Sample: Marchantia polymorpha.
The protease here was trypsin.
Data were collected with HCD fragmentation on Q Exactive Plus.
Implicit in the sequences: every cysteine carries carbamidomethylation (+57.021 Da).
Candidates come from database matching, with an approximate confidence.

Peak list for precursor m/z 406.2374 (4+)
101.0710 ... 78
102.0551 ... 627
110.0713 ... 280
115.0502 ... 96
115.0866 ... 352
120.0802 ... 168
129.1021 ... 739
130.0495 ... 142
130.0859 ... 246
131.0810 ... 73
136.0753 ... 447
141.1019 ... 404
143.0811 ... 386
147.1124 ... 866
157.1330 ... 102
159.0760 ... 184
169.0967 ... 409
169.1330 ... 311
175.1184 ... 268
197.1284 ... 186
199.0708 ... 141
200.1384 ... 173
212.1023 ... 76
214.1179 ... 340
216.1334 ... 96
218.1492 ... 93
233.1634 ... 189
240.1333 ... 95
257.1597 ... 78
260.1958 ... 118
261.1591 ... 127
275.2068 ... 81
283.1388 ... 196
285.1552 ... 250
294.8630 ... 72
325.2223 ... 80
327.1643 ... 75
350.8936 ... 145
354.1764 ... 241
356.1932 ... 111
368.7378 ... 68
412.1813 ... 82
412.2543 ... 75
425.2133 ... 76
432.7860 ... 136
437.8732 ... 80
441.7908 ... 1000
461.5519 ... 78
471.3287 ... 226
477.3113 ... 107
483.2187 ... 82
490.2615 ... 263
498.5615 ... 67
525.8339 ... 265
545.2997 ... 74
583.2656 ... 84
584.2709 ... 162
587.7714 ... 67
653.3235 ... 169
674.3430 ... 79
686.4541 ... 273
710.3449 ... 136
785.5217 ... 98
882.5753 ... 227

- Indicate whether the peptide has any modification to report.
  No.

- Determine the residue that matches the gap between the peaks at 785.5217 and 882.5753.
  With a residue mass of 97.0528, proline (P) matches the gap of 97.0536.

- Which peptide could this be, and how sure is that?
  AAAAASEPAPVSKPVKK
Conf.: very strong

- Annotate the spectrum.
  147.1124 is y1, 275.2068 is y2, 471.3287 is y4, 686.4541 is y6, 785.5217 is y7, 882.5753 is y8, 441.7908 is y8++, 294.8630 is y8+++, 477.3113 is y9++, 525.8339 is y10++, 350.8936 is y10+++, 143.0811 is b2, 214.1179 is b3, 285.1552 is b4, 356.1932 is b5, 129.1021 is y1-H2O, 130.0859 is y1-NH3, 432.7860 is y8-H2O++, 425.2133 is b6-H2O, 115.0866 is a2, 257.1597 is a4, 131.0810 is int AS-CO, 141.1019 is int PA-CO, 159.0760 is int AS, 169.0967 is int PA, 169.1330 is int PV-CO, 197.1284 is int PV, 216.1334 is int SK, 325.2223 is int KPV, 412.2543 is int PVSK, 102.0551 is imm E

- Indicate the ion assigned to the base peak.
  It is y8++ at m/z 441.7908: the last 8 residues (PVSKPVKK), charge 2+.

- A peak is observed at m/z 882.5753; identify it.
  Assignment for m/z 882.5753: y8, i.e. the last 8 residues (PVSKPVKK), charge 1+.